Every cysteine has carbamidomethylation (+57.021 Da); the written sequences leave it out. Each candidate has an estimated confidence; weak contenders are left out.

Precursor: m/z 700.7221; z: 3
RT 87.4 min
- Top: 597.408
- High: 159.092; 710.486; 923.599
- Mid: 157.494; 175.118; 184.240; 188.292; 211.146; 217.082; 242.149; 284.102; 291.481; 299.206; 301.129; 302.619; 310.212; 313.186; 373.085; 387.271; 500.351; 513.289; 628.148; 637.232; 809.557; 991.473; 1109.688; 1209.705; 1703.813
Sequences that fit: {"LQAASEYDIWNVIPIVIR": "99%"}
Mods: none
Monoisotopic mass: 2099.1415 Da
Share of listed intensity explained: 77%
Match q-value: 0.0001
Protein: Nephrocystin 3-like N-terminal domain-containing protein (ASPBRDRAFT_162737, A0A1L9U5M6)
Protein's organism: Aspergillus brasiliensis
Measured neutral mass: 2099.144 Da
Stretches of unproven order: L1-Q2, A4-I9, V16-I17
What each peak is: Imm-W (159.092) | y1 (175.118) | int SE (217.082) | b2 (242.149) | y5(2+) (299.206) | int WN (301.129) | int VIP (310.212) | b3 (313.186) | y3 (387.271) | y4 (500.351) | y5 (597.408) | y6 (710.486) | y7 (809.557) | y8 (923.599) | b9 (991.473) | y9 (1109.688)

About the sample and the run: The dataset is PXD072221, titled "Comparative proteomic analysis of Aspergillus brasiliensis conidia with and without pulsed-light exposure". The material is from Aspergillus brasiliensis CBS 101740. Shotgun proteomics compared Aspergillus brasiliensis conidia exposed to a high-fluence pulsed-light treatment (xenon lamp) with untreated conidia, to assess molecular alterations such as oxidative damage. Four biological replicates per condition, label-free. Recorded for this sample: strain: CBS 101740; material: conidia; treatment: untreated control; dose: 0 J/cm2. Protease for the digest: trypsin. Data acquired on Q Exactive HF.